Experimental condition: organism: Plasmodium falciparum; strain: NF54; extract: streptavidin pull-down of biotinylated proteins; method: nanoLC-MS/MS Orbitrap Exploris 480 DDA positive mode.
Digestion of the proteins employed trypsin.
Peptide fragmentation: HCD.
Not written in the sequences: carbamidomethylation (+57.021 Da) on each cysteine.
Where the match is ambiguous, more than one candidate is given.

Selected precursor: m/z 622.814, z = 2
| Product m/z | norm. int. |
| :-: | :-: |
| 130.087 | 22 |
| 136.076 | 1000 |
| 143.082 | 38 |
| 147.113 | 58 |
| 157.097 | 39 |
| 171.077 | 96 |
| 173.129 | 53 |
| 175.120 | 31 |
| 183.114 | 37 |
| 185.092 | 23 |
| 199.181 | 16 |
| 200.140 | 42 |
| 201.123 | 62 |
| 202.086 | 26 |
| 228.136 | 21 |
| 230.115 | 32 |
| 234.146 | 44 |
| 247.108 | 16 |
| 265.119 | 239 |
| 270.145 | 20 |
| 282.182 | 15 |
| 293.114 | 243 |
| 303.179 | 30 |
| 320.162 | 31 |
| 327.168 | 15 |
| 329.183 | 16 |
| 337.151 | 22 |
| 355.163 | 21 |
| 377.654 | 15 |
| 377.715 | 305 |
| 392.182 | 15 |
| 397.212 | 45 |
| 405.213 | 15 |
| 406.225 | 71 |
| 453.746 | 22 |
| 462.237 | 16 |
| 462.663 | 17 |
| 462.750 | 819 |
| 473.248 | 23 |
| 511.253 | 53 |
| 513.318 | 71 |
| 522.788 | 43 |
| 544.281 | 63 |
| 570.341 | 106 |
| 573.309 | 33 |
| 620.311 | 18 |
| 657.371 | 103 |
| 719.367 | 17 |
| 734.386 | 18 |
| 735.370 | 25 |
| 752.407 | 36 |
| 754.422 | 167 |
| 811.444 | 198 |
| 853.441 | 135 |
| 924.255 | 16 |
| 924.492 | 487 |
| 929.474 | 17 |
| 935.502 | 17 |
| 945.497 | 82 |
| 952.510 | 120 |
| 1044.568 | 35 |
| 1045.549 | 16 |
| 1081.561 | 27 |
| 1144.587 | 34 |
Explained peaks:
  130.087 y1-NH3
  136.076 immonium Y
  147.113 y1
  234.146 y2
  265.119 a2
  293.114 b2
  329.183 internal-VTQ
  392.182 b3
  397.212 y3
  511.253 y4
  734.386 b6
  735.370 y6-NH3
  752.407 y6
  853.441 y7
  952.510 y8
  1081.561 y9
Proposed sequence: YEVTQLNYSK (prob. 99%)
Intensity explained: 37%
Backbone bonds with an ion: 8 of 9
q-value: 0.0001